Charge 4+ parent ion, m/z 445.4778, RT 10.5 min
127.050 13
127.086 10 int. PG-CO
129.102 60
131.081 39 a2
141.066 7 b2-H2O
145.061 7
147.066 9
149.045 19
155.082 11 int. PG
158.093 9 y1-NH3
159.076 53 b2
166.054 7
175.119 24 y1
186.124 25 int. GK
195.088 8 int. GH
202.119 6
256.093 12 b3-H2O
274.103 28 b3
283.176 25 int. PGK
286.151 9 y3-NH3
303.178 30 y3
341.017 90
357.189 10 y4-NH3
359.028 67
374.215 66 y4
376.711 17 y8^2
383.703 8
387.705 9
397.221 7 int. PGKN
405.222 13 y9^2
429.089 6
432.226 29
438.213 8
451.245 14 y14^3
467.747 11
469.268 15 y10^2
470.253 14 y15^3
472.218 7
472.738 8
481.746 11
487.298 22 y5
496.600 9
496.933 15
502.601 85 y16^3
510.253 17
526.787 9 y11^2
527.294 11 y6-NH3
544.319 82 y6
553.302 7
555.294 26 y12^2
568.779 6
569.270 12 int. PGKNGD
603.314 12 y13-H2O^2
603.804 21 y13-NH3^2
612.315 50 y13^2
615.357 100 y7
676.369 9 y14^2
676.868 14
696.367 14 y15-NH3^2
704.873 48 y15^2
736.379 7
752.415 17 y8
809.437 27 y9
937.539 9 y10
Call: TGDPGKNGDKGHAGLAGAR, 99%
Mods: none; Bonds covered: 16 of 18; Observed mass: 1777.882 Da; Order taken from the database: T1-G2, G17-A18

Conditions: Organism of origin: Homo sapiens. Conditions of this sample: clinical group: histologically normal; time: fetal; material: ovary; extract: basic reversed-phase peptide fractionation; method: basic reversed-phase fractionation, LTQ Orbitrap Elite; fraction: 10. Fragmentation technique: HCD.